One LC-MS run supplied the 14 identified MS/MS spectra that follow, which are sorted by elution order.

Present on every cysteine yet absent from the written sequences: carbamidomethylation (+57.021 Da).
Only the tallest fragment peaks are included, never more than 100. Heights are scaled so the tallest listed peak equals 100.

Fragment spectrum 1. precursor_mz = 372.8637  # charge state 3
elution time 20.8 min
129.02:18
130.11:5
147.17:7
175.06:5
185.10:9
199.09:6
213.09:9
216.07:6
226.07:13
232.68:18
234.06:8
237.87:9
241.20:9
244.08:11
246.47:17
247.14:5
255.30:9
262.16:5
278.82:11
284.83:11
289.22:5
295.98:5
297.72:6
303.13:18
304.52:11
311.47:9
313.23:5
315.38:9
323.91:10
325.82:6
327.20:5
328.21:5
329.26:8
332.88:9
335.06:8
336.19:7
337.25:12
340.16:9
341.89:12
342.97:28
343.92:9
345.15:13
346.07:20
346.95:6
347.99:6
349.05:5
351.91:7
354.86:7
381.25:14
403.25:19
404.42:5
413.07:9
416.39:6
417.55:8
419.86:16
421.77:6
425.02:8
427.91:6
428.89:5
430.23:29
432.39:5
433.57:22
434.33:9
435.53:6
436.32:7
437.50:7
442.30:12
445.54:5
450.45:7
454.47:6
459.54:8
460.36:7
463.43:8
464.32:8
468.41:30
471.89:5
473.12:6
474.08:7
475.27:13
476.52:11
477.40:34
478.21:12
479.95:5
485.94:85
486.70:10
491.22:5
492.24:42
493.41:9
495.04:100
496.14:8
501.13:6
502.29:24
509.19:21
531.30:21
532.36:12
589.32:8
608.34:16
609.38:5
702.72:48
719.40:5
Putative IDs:
* KENHLNFSK - high
Modifications: none
Peak labels: {"147.17": "y1+", "234.06": "y2+", "255.30": "b4++", "381.25": "y3+", "430.23": "y7++", "442.30": "b7++", "485.94": "b8++", "495.04": "y8++ or y4+", "509.19": "b4+", "608.34": "y5+", "609.38": "y5+ M+1"}

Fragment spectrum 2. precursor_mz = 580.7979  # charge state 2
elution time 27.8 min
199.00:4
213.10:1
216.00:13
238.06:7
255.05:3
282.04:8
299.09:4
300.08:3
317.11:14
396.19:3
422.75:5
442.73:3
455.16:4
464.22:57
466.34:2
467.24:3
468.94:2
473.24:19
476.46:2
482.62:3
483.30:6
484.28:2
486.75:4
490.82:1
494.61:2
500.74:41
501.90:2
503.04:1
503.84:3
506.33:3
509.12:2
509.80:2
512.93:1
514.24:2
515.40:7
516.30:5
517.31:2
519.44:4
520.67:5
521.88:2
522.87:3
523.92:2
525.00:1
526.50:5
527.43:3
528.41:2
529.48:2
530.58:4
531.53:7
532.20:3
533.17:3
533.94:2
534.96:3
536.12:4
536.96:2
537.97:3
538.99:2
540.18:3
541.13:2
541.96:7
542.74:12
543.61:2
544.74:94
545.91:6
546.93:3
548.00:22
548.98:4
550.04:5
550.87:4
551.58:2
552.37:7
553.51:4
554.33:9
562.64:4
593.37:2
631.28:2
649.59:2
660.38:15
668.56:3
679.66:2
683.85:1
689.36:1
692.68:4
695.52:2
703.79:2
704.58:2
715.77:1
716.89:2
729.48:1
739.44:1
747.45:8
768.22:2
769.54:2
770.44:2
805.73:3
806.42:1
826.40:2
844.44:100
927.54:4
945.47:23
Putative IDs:
* SQTPSPSTLSR - high
Modifications: none
Taxon: Mus musculus
Peak labels: {"199.00": "b2-NH3+", "216.00": "b2+", "299.09": "b3-H2O+", "317.11": "b3+", "396.19": "b4-H2O+", "464.22": "y9-H2O++", "473.24": "y9++ or a5+", "660.38": "y6+", "747.45": "y7+", "826.40": "y8-H2O+", "844.44": "y8+", "927.54": "y9-H2O+", "945.47": "y9+"}

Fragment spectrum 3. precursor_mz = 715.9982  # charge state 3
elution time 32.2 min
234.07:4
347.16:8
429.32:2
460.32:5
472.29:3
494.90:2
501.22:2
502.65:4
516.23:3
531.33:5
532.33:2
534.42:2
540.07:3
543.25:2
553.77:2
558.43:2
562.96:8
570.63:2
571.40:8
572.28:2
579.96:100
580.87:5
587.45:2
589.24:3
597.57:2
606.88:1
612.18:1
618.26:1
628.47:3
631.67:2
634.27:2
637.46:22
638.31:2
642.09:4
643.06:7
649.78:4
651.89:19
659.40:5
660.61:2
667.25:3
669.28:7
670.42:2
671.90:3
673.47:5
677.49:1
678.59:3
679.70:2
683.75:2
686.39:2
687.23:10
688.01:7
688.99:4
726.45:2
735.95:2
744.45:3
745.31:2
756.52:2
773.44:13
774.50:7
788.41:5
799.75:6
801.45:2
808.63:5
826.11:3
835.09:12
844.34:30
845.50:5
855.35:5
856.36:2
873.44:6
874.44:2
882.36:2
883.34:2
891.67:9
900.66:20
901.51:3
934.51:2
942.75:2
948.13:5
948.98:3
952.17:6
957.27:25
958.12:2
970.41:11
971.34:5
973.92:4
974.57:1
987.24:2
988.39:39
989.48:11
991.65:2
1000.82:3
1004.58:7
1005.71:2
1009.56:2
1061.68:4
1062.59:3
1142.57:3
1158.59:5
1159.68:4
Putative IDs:
* ENSRAEGEDPGCANQALISK - high
Modifications: only the fixed ones
Peak labels: {"234.07": "y2+", "347.16": "y3+", "460.32": "y4+", "579.96": "y11++", "637.46": "y12++", "651.89": "b12++", "659.40": "y6+", "669.28": "b6-H2O+", "670.42": "b6-H2O+ M+1", "687.23": "b6+ or b13++", "773.44": "y7+", "774.50": "y7+ M+1", "835.09": "b16-H2O++", "844.34": "y8+", "845.50": "y8+ M+1", "855.35": "b8-H2O+", "856.36": "b8-H2O+ M+1", "873.44": "b8+", "874.44": "b8+ M+1", "900.66": "b17++", "957.27": "b18++", "970.41": "b9-H2O+", "988.39": "b9+", "989.48": "b9+ M+1", "1004.58": "y9+", "1005.71": "y9+ M+1", "1142.57": "b11+", "1158.59": "y11+", "1159.68": "y11+ M+1"}

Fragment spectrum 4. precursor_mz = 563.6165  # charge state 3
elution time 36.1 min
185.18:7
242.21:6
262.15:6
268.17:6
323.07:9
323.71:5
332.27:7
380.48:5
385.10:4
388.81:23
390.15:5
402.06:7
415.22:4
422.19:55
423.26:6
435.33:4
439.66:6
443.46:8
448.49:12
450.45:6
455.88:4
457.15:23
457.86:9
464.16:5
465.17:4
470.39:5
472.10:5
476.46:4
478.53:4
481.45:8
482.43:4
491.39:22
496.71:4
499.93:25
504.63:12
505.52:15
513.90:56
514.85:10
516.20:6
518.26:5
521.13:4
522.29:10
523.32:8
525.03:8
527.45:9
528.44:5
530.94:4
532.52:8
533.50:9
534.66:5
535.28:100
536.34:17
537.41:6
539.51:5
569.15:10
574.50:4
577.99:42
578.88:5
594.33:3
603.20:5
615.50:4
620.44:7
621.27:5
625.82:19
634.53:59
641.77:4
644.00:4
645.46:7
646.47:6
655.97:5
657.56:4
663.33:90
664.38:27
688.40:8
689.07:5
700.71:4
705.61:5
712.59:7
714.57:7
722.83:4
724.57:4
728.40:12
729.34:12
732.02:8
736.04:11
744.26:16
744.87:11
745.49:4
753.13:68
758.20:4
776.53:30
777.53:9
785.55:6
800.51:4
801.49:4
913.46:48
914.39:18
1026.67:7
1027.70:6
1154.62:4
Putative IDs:
* AIEREEGQLQLCSR - high
Modifications: only the fixed ones
Peak labels: {"185.18": "b2+", "262.15": "y2+", "388.81": "y6++", "422.19": "y3+", "423.26": "y3+ M+1", "457.15": "b8++", "470.39": "b4+", "481.45": "y8++", "513.90": "b9++", "518.26": "y4-NH3+", "535.28": "y4+", "536.34": "y4+ M+1", "577.99": "b10++", "625.82": "b11-NH3++ or b11-H2O++", "634.53": "b11++", "663.33": "y5+", "664.38": "y5+ M+1", "688.40": "y11++", "728.40": "b6+", "753.13": "y12++", "776.53": "y6+", "777.53": "y6+ M+1", "913.46": "b8+", "914.39": "b8+ M+1", "1026.67": "b9+", "1027.70": "b9+ M+1", "1154.62": "b10+"}

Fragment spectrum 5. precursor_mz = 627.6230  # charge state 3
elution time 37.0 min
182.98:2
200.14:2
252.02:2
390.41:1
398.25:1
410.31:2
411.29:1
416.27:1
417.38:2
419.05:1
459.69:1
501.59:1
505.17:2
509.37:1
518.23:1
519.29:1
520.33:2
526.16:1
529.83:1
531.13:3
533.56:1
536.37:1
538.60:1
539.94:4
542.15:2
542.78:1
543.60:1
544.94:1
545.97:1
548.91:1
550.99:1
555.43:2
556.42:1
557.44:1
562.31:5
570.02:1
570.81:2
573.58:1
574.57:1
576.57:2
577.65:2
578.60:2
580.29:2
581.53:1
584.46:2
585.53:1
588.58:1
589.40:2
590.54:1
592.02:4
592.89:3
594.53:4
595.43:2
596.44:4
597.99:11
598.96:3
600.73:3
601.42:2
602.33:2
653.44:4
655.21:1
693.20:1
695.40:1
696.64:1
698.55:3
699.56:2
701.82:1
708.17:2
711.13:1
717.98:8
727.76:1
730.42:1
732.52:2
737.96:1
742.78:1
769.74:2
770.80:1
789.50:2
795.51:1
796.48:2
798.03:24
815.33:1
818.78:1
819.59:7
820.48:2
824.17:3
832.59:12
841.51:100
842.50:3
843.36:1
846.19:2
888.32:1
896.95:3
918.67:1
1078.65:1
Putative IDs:
* AQSCENLCVSLNDSKR - high
Modifications: only the fixed ones
Peak labels: {"200.14": "b2+", "539.94": "y9++", "576.57": "b5+", "596.44": "y10++", "601.42": "y5-H2O+", "653.44": "y11++", "717.98": "y12++", "732.52": "y6+", "798.03": "y13++", "819.59": "y7+", "820.48": "y7+ M+1", "832.59": "y14-H2O++", "841.51": "y14++"}

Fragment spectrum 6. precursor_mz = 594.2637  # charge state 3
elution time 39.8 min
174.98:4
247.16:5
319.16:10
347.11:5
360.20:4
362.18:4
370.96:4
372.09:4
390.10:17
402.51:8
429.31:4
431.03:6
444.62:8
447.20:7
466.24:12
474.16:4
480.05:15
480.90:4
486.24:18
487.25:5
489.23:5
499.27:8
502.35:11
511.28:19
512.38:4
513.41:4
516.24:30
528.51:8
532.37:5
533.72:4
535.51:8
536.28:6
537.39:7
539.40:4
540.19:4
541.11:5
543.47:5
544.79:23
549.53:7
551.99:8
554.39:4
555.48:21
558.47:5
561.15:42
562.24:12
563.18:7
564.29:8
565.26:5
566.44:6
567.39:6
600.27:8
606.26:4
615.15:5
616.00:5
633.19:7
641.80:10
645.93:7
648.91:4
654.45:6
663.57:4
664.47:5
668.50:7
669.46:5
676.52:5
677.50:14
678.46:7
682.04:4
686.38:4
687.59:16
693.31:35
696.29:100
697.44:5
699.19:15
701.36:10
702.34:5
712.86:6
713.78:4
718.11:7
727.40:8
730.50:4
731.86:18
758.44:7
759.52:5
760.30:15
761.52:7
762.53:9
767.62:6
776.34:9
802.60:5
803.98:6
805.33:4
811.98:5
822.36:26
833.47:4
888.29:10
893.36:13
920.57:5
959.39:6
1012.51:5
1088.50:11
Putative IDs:
* ASACPLCQAELNM[Oxidation]GSR - high
Modifications: oxidation on M13
Taxon: Mus musculus
Peak labels: {"319.16": "y3+", "390.10": "b4+", "444.62": "b8++", "447.20": "y8++", "466.24": "y4+", "480.05": "b9++", "502.35": "y9-H2O++", "511.28": "y9++", "544.79": "b10++", "600.27": "b6+", "693.31": "y6+", "696.29": "y12++", "731.86": "b13++", "760.30": "b7+", "776.34": "y13++", "805.33": "y7-NH3+", "822.36": "y7+", "888.29": "b8+", "893.36": "y8+", "959.39": "b9+", "1088.50": "b10+"}

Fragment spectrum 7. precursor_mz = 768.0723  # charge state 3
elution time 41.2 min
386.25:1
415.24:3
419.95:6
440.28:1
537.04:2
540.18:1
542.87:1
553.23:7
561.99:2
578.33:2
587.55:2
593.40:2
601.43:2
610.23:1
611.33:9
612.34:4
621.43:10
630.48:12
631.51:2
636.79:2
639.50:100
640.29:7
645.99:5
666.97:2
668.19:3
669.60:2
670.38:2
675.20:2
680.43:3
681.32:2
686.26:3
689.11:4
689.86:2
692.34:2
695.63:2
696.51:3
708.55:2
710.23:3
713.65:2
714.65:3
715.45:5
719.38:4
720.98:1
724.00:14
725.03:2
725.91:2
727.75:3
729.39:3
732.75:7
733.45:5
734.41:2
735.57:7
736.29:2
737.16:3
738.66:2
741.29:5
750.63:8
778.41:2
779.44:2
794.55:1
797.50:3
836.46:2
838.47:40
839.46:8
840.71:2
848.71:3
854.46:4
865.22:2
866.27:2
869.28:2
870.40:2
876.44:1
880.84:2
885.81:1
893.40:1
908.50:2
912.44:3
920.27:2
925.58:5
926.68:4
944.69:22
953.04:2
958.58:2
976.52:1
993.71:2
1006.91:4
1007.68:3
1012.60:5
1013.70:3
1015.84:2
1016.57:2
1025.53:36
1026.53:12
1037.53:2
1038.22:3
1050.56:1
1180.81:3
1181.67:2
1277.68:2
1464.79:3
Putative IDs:
* VEGEPQKGSLPPASSPTSPALPR - high
Modifications: none
Taxon: Mus musculus
Peak labels: {"415.24": "b4+", "630.48": "y13-H2O++ or y19+++", "639.50": "y13++", "645.99": "b13++", "724.00": "b15-H2O++", "741.29": "y7+", "838.47": "y8+", "839.46": "y8+ M+1", "912.44": "b9+", "925.58": "y9+", "926.68": "y9+ M+1", "944.69": "y19++", "1012.60": "y10+", "1013.70": "y10+ M+1", "1025.53": "b10+", "1026.53": "b10+ M+1", "1180.81": "y12+", "1181.67": "y12+ M+1", "1464.79": "b15+"}

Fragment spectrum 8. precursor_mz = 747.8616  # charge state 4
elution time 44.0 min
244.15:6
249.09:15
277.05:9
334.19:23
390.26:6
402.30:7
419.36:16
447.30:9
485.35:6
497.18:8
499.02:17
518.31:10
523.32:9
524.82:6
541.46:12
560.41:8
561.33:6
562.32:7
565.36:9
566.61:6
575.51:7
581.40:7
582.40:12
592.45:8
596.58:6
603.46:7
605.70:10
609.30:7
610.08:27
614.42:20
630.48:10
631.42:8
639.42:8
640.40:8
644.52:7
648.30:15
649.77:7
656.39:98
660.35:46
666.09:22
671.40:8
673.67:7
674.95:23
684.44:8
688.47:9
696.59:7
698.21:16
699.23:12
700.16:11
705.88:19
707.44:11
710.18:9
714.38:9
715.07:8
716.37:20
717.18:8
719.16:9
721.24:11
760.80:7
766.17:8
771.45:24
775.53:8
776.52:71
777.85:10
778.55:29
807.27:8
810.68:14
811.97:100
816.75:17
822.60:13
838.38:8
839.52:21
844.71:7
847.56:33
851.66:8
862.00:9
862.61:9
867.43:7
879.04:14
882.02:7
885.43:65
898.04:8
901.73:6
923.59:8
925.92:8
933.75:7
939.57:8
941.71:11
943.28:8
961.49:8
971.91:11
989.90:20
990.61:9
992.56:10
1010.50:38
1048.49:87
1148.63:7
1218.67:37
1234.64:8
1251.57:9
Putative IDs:
* GPSLSVDPEGAPSTAAGPGLPHGEGSTACRR - high
Modifications: only the fixed ones
Taxon: Mus musculus
Peak labels: {"523.32": "b6-H2O+", "562.32": "y4+", "614.42": "y11++", "656.39": "b7+", "660.35": "y20+++", "674.95": "b15-H2O++", "776.52": "y15++", "778.55": "y24+++", "807.27": "y7+", "811.97": "y16++", "847.56": "y17++", "879.04": "y27+++", "898.04": "y18++", "939.57": "b10+", "941.71": "y19++", "992.56": "b11-H2O+", "1010.50": "b11+"}

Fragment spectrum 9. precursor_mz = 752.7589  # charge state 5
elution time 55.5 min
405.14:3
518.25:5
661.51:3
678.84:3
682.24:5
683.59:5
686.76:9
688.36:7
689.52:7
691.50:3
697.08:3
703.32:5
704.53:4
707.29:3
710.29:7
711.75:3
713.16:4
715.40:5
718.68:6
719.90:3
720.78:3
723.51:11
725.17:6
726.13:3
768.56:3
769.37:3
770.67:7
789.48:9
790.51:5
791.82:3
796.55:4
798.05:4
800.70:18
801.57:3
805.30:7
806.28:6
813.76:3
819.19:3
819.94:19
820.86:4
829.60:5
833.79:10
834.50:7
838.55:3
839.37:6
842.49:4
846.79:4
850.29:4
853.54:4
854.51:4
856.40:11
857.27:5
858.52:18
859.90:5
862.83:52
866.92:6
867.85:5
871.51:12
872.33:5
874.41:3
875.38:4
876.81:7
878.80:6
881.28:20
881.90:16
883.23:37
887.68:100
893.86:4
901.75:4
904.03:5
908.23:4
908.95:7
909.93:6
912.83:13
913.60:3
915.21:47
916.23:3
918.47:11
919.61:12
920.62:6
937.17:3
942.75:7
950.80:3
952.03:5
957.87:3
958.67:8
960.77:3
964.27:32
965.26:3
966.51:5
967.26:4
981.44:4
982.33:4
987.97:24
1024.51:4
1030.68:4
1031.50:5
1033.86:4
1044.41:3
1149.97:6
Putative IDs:
* LTVDDQQAM[Oxidation]TGQM[Oxidation]AGDHTRLEFHNIETGIITER - high
Modifications: oxidation on M9 and oxidation on M13
Peak labels: {"518.25": "y4+", "688.36": "y6+", "789.48": "y7+", "790.51": "y7+ M+1", "871.51": "b8+", "872.33": "b8+ M+1", "881.28": "y23+++", "915.21": "y24+++", "918.47": "y8+", "964.27": "y25+++"}

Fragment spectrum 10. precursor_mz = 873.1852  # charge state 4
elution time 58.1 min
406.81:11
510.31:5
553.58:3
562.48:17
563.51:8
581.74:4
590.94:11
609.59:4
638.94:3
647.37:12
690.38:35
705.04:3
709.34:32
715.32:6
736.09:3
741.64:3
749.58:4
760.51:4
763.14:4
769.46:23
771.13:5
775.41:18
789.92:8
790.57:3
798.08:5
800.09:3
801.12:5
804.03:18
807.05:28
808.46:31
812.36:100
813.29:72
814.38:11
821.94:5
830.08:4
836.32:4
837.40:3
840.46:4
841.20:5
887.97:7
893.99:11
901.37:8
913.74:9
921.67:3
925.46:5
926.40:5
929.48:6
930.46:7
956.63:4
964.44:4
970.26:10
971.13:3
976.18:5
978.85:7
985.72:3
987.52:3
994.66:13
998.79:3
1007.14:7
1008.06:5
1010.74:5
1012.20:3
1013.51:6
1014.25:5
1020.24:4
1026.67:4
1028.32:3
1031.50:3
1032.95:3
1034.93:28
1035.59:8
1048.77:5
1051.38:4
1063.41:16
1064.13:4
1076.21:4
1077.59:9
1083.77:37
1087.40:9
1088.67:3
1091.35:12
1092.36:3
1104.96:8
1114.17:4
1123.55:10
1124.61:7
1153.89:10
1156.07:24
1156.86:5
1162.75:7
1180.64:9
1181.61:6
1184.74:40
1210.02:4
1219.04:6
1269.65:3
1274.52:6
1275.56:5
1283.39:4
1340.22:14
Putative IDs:
* LEPLGPGGVSGRPGKDPGEPAVLEGPTLPCCYGR - high
Modifications: only the fixed ones
Taxon: Mus musculus
Peak labels: {"406.81": "y6++", "510.31": "b5+", "562.48": "y9++", "590.94": "y10++", "690.38": "b22+++", "715.32": "y5+", "812.36": "y6+", "925.46": "y7+", "964.44": "b11+", "1034.93": "b22++", "1035.59": "y19-H2O++", "1091.35": "b23++", "1123.55": "y9+", "1124.61": "y9+ M+1", "1156.07": "b24++", "1180.64": "y10+", "1181.61": "y10+ M+1"}

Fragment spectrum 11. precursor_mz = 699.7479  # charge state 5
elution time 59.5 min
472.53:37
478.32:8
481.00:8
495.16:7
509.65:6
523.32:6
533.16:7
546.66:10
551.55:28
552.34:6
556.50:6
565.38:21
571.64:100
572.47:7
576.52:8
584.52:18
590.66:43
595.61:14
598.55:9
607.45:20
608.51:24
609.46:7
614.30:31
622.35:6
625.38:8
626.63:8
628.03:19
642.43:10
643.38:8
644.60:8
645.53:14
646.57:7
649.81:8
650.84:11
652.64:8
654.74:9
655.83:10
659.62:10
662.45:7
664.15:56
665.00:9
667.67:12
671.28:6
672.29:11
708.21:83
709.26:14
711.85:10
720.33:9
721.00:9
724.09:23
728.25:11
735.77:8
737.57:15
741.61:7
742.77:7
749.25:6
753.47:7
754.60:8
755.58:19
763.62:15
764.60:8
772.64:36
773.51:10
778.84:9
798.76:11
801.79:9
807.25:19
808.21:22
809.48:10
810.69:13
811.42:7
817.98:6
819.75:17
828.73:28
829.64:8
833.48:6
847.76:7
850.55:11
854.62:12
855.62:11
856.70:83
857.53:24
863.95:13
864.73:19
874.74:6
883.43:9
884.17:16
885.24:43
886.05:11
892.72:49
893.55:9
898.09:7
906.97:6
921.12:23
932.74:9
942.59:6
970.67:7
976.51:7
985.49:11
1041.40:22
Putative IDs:
* LPHNATTGYEELLSEAGPAEPTDSSGALQGGLRR - fairly high
Modifications: none
Taxon: Mus musculus
Peak labels: {"533.16": "b5+", "571.64": "y17+++", "590.66": "y18+++", "607.45": "b11++", "614.30": "y19+++", "664.15": "b12++", "708.21": "y14++", "772.64": "y15++", "856.70": "y17++", "885.24": "y18++", "892.72": "b17++"}

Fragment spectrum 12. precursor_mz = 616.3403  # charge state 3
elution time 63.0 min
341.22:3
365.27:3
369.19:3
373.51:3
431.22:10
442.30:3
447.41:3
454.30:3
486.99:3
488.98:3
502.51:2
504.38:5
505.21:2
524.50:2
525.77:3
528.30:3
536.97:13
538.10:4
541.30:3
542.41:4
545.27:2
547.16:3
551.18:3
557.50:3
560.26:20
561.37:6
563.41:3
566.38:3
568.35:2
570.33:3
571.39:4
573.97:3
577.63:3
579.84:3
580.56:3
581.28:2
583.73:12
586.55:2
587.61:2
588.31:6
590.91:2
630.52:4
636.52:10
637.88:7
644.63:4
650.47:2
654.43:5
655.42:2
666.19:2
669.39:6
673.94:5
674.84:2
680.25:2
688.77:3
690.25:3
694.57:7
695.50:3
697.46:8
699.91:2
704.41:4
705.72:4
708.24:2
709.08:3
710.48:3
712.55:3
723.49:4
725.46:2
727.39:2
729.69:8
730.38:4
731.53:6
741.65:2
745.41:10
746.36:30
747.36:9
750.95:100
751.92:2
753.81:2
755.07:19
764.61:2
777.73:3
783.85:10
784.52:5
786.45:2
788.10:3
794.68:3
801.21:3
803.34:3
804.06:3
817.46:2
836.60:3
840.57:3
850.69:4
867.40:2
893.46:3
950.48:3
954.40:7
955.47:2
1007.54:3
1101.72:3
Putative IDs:
* IKVLSIGEGGFWEGQVK - high
Modifications: none
Peak labels: {"341.22": "b3+", "431.22": "y4+", "454.30": "b4+", "541.30": "b5+", "560.26": "y5+", "561.37": "y5+ M+1", "654.43": "b6+", "655.42": "b6+ M+1", "697.46": "y13++", "746.36": "y6+", "747.36": "y6+ M+1", "840.57": "b8+", "893.46": "y7+", "950.48": "y8+", "1007.54": "y9+"}

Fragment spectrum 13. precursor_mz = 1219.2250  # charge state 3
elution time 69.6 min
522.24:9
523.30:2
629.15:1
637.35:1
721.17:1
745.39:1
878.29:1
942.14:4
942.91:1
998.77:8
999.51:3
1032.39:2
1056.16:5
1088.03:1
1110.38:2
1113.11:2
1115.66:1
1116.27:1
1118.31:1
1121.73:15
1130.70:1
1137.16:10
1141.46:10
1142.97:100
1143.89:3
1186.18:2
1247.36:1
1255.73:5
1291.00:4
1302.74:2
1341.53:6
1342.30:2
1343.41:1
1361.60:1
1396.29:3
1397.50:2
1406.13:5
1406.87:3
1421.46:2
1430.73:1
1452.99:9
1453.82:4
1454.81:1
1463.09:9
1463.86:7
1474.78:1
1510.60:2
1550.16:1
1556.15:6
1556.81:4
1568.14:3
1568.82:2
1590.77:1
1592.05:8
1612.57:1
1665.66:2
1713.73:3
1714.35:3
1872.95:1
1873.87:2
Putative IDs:
* TEPM[Oxidation]AWNETADLGLDIGAQGEALGYRQDDPSYR - high
Modifications: oxidation on M4
Peak labels: {"522.24": "y4+", "523.30": "y4+ M+1", "942.14": "y17++", "998.77": "y18++", "1056.16": "y19++", "1110.38": "y30+++", "1141.46": "y21++", "1142.97": "y31+++", "1291.00": "y24++", "1341.53": "y25++", "1406.13": "y26++", "1452.99": "b27++", "1463.09": "y27++", "1556.15": "y28++", "1568.14": "b29++", "1713.73": "y31++"}

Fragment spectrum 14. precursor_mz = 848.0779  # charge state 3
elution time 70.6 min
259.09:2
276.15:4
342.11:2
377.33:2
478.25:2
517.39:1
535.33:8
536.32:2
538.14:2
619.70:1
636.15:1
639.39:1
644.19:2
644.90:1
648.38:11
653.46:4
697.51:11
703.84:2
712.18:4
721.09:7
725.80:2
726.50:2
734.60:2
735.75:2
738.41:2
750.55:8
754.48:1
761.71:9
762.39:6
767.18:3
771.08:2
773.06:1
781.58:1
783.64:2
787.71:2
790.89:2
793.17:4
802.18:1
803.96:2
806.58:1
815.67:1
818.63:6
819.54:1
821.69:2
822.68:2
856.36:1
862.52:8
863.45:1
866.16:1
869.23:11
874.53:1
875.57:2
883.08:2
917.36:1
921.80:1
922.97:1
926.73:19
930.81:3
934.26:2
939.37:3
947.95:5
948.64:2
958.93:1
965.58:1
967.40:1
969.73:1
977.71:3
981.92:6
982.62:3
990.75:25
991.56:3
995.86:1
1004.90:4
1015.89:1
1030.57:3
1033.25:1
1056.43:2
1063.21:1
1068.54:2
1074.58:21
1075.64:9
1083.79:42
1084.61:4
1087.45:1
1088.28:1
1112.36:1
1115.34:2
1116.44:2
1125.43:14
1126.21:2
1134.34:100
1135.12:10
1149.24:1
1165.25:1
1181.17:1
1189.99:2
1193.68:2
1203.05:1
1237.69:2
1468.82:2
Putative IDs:
* FQTWQDTLERYPDTLLGSSER - high
Modifications: none
Peak labels: {"276.15": "b2+", "535.33": "y5+", "536.32": "y5+ M+1", "648.38": "y6+", "653.46": "b10++", "697.51": "y12++", "725.80": "b11-H2O++", "750.55": "y19-H2O+++", "761.71": "y13++ or y7+", "818.63": "y14++", "862.52": "y8+", "863.45": "y8+ M+1", "869.23": "y15++", "926.73": "y16++", "947.95": "b15++", "977.71": "y9+", "990.75": "y17++", "1074.58": "y10+", "1075.64": "y10+ M+1", "1083.79": "y18++", "1125.43": "y19-H2O++ or y19-NH3++", "1134.34": "y19++"}

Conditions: Organisms in this study: Mus musculus and Rattus norvegicus. Sample conditions: material: brain membrane fraction; treatment: affinity purification with anti-NRX1A; method: Orbitrap Elite, CID top10. The digest was prepared with trypsin. The method of fragmentation was CID. MS2 resolution: low (0.5 m/z tolerance).